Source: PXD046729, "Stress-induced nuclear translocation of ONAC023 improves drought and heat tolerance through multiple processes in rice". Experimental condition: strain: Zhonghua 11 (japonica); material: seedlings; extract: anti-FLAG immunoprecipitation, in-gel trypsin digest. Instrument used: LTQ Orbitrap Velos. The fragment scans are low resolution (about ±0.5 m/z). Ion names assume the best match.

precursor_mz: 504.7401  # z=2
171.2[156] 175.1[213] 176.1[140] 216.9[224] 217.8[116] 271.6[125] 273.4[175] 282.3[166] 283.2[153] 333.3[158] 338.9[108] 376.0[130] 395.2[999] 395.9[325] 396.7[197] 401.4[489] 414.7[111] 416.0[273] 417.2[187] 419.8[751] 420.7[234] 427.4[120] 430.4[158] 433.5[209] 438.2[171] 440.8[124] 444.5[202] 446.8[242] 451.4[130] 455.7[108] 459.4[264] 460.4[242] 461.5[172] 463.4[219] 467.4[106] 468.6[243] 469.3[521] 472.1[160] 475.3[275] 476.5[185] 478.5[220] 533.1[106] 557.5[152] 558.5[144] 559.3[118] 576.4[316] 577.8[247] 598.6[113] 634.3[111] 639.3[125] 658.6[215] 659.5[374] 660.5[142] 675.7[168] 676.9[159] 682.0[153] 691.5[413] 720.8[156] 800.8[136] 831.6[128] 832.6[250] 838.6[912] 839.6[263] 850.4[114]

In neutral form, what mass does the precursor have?
1007.466 Da, found by subtracting 1.00728 from the m/z and multiplying the difference by 2.

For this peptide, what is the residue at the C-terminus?
Residue: arginine (R).

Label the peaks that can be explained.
{"y1": 175.1, "y4": 463.4, "y6": 691.5, "y7": 838.6, "y7^2": 419.8, "y8^2": 469.3, "b2": 171.2, "y7 isotope": 839.6}

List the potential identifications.
AVM[Oxidation]LDNSSR, 0.99

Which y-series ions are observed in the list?
y1, y4, y6, y7 and y8.

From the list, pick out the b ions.
b2.

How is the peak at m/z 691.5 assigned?
Assignment for m/z 691.5: y6, i.e. the last 6 residues (LDNSSR), charge 1+.